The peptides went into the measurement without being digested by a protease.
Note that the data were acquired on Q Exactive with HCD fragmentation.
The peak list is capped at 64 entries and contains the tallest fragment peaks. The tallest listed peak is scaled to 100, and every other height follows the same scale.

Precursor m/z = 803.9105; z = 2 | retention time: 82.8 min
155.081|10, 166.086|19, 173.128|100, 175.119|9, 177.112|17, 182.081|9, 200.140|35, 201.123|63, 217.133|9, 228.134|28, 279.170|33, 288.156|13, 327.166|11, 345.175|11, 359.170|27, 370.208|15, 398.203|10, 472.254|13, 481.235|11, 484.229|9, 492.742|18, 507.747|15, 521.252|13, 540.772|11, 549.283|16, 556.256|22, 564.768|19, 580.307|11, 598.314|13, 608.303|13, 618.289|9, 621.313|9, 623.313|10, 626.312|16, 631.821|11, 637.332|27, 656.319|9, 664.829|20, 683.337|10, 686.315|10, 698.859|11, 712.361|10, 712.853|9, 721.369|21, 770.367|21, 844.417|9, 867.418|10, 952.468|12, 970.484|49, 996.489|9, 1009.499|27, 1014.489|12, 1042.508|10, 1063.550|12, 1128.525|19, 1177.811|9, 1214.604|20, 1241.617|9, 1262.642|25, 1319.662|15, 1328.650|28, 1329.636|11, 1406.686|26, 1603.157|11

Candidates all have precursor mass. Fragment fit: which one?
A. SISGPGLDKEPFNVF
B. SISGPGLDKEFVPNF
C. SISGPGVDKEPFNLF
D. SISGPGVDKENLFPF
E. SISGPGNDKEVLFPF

Candidate C. A count of matched b and y ions gives 10 for A, 10 for B, 17 for C, 13 for D and 9 for E.

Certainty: 0.99
Ions assigned: y1+ at 166.086 | y2+ at 279.170 | y5+ at 637.332 | y8+ at 1009.499 | y11+ at 1262.642 | y11++ at 631.821 | y12+ at 1319.662 | y13+ at 1406.686 | b2+ at 201.123 | b3+ at 288.156 | b4+ at 345.175 | b7+ at 598.314 | b10+ at 970.484 | b12+ at 1214.604 | b13+ at 1328.650 | b13++ at 664.829 | b14++ at 721.369 | y11-NH3++ at 623.313 | b4-H2O+ at 327.166 | b6-H2O+ at 481.235 | b7-H2O+ at 580.307 | b10-H2O+ at 952.468 | b13-NH3++ at 656.319 | b14-H2O++ at 712.361 | b14-NH3++ at 712.853 | a2+ at 173.128 | internal GP at 155.081 | internal NL-CO at 200.140 | internal NL at 228.134 | internal PFN at 359.170 | internal PFNL at 472.254 | internal PGVDKE at 626.312